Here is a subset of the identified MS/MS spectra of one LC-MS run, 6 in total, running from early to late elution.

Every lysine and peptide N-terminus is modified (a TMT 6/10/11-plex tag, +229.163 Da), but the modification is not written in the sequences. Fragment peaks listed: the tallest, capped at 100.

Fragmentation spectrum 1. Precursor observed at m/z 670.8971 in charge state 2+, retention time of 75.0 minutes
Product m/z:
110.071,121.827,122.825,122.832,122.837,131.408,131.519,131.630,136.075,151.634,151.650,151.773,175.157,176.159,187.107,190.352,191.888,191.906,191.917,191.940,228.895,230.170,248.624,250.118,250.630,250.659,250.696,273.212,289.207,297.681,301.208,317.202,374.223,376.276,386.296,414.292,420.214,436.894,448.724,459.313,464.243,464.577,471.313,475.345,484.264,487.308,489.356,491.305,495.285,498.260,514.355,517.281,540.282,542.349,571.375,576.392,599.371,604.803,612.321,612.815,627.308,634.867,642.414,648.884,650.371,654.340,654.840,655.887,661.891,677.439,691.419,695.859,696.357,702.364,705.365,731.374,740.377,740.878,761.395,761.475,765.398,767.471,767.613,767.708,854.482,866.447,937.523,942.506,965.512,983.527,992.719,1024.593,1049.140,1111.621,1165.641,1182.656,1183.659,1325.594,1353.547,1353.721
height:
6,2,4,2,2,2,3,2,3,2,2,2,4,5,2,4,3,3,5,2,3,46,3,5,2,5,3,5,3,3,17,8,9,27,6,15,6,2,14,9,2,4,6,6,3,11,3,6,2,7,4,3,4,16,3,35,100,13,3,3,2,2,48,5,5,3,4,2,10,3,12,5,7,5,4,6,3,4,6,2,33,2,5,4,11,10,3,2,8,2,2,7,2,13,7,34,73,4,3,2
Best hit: SGLYDTVK
Reliability: very high, 99%
Modified residues: only the fixed ones
Explained intensity: 30%
Peak annotations:
y1: 376.28
y2: 475.35
y3: 576.39
y4: 691.42
y5: 854.48
y7: 1024.59
b1: 317.20
b2: 374.22
b3: 487.31
b4: 650.37
b5: 765.40
b6: 866.45
b7: 965.51
a1: 289.21
a3: 459.31
a7: 937.52
p-H2O++: 661.89
immonium Y: 136.08
cleaved tag: 230.17

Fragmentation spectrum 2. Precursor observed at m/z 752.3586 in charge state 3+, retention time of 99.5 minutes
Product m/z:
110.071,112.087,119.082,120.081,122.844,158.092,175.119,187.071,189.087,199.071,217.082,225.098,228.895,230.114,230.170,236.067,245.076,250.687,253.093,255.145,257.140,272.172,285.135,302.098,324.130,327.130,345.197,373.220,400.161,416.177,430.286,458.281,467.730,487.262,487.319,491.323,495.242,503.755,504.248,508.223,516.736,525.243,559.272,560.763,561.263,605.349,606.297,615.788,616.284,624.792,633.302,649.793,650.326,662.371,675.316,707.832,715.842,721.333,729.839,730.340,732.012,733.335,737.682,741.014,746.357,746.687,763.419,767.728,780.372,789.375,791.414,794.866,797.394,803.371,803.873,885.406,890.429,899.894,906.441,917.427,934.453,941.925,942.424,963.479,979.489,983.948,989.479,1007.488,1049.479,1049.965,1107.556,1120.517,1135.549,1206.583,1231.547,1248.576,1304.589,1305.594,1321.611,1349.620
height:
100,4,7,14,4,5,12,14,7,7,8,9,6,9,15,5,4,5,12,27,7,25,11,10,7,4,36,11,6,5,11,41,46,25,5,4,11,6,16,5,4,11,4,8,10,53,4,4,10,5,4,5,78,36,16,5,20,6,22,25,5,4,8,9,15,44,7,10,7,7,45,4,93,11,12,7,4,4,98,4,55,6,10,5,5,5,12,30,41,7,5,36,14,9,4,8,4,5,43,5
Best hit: DIFGEDTQADHFYNTPR
Reliability: very high, 99%
Modified residues: only the fixed ones
Explained intensity: 88%
Peak annotations:
y1: 175.12
y2: 272.17
y3: 373.22
y4: 487.26
y5: 650.33
y6: 797.39
y7: 934.45
y7++: 467.73
y8: 1049.48
y8++: 525.24
y9: 1120.52
y9++: 560.76
y10: 1248.58
y10++: 624.79
y11: 1349.62
y11++: 675.32
b1: 345.20
b2: 458.28
b3: 605.35
b4: 662.37
b5: 791.41
b6: 906.44
b7: 1007.49
b8: 1135.55
b9: 1206.58
b10: 1321.61
b11++: 729.84
b12++: 803.37
b14++: 941.93
y1-NH3: 158.09
y2-NH3: 255.15
y5-NH3: 633.30
y6-NH3: 780.37
y7-NH3: 917.43
y10-NH3: 1231.55
y10-H2O++: 615.79
y10-NH3++: 616.28
b7-H2O: 989.48
b10-NH3: 1304.59
b11-NH3++: 721.33
b12-NH3++: 794.87
a2: 430.29
a5: 763.42
a7: 979.49
a8: 1107.56
p-H2O+++: 746.36
p-NH3+++: 746.69
int. GE: 187.07
int. DT-CO: 189.09
int. DT-H2O: 199.07
int. DT: 217.08
int. DH-CO: 225.10
int. TQ: 230.11
int. ED: 245.08
int. DH: 253.09
int. HF-CO: 257.14
int. HF: 285.14
int. GED: 302.10
int. ADH: 324.13
int. DHF: 400.16
int. DTQA: 416.18
immonium H: 110.07
immonium R-NH3: 112.09
immonium F: 120.08
cleaved tag: 230.17
y9++ M+1: 561.26
b11++ M+1: 730.34
b12++ M+1: 803.87
b14++ M+1: 942.42
b10-NH3 M+1: 1305.59

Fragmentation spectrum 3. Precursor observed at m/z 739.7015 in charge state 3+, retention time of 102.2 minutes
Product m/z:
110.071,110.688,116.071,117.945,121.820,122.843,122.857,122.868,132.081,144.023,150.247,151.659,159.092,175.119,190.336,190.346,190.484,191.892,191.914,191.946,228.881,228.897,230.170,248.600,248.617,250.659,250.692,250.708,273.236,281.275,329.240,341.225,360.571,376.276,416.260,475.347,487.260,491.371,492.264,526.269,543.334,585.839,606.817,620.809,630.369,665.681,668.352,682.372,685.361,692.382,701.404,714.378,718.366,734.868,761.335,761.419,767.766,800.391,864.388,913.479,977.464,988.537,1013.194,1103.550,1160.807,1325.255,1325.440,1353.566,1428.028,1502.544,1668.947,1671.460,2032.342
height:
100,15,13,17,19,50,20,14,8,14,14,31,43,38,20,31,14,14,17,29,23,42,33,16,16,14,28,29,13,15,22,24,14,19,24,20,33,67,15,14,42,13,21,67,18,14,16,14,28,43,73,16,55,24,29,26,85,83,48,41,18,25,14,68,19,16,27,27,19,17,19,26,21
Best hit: VVDSAWTDHIDAM[+15.9949]DQLR
Reliability: very high, 99%
Modified residues: oxidation on M13
Explained intensity: 42%
Peak annotations:
y1: 175.12
y3: 416.26
y7: 864.39
y8: 977.46
b1: 329.24
b3: 543.33
b4: 630.37
b5: 701.40
b7: 988.54
b8: 1103.55
b9++: 620.81
b11++: 734.87
y6-CH4SO: 685.36
y7-CH4SO: 800.39
y8-CH4SO: 913.48
b10-H2O++: 668.35
p-CH4SO+++: 718.37
immonium H: 110.07
immonium W: 159.09
cleaved tag: 230.17

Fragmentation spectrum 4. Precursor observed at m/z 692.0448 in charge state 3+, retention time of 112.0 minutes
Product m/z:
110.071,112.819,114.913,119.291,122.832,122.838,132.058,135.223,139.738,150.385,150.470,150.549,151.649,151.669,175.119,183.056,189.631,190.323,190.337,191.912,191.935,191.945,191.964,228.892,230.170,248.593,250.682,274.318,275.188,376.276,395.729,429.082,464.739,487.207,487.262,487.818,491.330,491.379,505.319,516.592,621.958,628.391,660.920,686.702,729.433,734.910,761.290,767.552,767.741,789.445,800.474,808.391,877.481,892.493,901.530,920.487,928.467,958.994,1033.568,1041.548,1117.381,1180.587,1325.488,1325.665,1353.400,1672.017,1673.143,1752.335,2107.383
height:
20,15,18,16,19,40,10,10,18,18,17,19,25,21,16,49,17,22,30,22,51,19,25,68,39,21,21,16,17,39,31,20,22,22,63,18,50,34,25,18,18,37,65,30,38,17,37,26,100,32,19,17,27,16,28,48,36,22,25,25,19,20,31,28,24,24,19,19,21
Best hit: LFNQGMILGDNHEK
Reliability: high, 90%
Modified residues: only the fixed ones
Explained intensity: 19%
Peak annotations:
y1: 376.28
y2: 505.32
y6: 928.47
y6++: 464.74
y7: 1041.55
b5: 789.45
b6: 920.49
b7: 1033.57
y10-NH3: 1325.67
a6: 892.49
immonium H: 110.07
cleaved tag: 230.17

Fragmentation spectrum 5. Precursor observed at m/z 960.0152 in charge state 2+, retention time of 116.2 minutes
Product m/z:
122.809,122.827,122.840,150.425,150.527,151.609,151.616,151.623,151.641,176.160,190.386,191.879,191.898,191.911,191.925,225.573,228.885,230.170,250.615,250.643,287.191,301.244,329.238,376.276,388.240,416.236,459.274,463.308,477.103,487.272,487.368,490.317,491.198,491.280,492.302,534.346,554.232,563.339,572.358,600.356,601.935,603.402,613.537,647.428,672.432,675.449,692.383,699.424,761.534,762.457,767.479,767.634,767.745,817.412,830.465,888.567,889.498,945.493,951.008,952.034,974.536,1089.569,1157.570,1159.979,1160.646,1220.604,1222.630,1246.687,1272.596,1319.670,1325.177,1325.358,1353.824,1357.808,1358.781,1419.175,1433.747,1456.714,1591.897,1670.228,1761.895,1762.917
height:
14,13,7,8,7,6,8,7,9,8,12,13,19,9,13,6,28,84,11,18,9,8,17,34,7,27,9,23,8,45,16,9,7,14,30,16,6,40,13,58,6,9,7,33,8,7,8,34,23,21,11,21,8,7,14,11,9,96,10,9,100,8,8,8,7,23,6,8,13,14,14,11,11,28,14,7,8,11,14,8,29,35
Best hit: GEAIVMDPDDLASK
Reliability: very high, 99%
Modified residues: only the fixed ones
Explained intensity: 50%
Peak annotations:
y1: 376.28
y2: 463.31
y3: 534.35
y4: 647.43
y5: 762.46
y7: 974.54
y8: 1089.57
y9: 1220.60
y10: 1319.67
b1: 287.19
b2: 416.24
b3: 487.27
b4: 600.36
b5: 699.42
b6: 830.47
b7: 945.49
b9: 1157.57
b10: 1272.60
b12: 1456.71
a2: 388.24
a3: 459.27
a4: 572.36
p-H2O++: 951.01
cleaved tag: 230.17
Apparently also in the isolation window: VYAPVSGETLALNK, 2+, precursor 960.58. Ions: y2 490.32, b2 492.30, b3 563.34, y3 603.40, y6 888.57, b10 1246.69, y13 1591.90

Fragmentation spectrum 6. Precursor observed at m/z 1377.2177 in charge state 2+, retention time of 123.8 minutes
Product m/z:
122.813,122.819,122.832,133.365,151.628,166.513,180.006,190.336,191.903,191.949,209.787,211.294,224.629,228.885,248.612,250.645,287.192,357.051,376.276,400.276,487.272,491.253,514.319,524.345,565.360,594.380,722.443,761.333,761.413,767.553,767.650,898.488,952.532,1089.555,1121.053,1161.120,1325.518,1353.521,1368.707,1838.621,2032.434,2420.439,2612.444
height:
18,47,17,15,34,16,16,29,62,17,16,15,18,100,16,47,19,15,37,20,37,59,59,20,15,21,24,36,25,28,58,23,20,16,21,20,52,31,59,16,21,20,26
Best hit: GINPGTELNQNFSAETEQAFK
Reliability: high, 90%
Modified residues: only the fixed ones
Explained intensity: 22%
Peak annotations:
y1: 376.28
y3: 594.38
y4: 722.44
y6: 952.53
b1: 287.19
b2: 400.28
b3: 514.32
b7: 898.49
p-NH3++: 1368.71

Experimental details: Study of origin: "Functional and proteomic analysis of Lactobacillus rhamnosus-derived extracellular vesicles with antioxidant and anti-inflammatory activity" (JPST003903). Species of origin: Lacticaseibacillus rhamnosus. The study compares the proteomes of naturally secreted extracellular vesicles (EVs) and artificially generated cell-derived vesicles (CDVs) from a water kefir isolate of Lactobacillus rhamnosus. The vesicle types were also compared in antioxidant and anti-inflammatory cell assays. Six samples were TMT 6-plex labelled and pooled into one LC-MS/MS run. Sample conditions: strain: BS-Pro-8 (KCTC 15876BP); material: bacterial vesicles (extracellular vesicles and cell-derived vesicles, pooled); method: TMT 6-plex, nano-LC C18, Orbitrap Exploris 480; tmt channels: extracellular vesicles and cell-derived vesicles. The protease here was trypsin. These are HCD spectra.